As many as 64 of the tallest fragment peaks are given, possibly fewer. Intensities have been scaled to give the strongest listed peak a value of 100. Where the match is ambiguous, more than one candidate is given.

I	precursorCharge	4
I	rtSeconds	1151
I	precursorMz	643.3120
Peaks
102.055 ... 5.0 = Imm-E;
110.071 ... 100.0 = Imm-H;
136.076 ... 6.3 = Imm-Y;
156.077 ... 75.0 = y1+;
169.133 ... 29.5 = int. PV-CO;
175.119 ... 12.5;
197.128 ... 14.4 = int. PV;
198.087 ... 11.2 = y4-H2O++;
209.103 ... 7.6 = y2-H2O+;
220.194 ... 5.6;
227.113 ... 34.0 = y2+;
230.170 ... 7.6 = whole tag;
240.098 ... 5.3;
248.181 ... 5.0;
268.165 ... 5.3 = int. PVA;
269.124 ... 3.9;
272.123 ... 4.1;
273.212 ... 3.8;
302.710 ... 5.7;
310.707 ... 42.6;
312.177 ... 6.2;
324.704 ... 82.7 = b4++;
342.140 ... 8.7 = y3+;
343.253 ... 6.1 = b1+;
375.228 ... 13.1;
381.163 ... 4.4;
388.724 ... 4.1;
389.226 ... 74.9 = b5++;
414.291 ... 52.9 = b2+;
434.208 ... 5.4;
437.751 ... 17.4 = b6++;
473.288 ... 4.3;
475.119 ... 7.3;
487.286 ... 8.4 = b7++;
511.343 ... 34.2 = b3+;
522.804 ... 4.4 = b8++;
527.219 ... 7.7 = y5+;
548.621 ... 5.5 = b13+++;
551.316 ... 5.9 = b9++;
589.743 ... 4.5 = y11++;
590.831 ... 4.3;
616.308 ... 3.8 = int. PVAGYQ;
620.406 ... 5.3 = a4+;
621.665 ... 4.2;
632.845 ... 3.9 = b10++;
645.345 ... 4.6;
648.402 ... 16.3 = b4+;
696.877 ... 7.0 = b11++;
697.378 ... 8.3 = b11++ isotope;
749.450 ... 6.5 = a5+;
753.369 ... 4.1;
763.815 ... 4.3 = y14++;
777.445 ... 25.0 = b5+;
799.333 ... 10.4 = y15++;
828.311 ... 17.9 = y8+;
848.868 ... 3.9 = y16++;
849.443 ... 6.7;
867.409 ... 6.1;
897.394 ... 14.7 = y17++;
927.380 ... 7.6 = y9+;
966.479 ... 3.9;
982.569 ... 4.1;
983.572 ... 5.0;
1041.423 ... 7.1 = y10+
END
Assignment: (+229.16)-LAPHEPVAGYQHNVGEDNADAH
Estimated probability: 99%
Modifications: a TMT 6/10/11-plex tag on the N-terminus; Chemical formula: C108[13C]4H165N32[15N]O37; Calculated mass: 2569.2149 Da; Precursor error: +1.6 ppm; Share of listed intensity explained: 81%; Bond coverage: 18 of 21; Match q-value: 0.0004; Cleavage: one end was not made by the enzyme

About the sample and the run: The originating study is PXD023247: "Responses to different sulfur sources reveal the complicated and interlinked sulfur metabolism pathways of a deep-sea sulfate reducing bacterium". This one is from Oceanidesulfovibrio marinus. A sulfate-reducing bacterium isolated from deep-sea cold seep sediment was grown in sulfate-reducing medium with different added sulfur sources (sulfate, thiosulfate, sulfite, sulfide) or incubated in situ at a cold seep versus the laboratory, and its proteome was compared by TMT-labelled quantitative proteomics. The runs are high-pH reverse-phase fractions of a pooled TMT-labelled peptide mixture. Conditions of this sample: run type: fraction series; strain: CS1; material: cells. The protease here was trypsin. Acquired on Q Exactive Plus with HCD.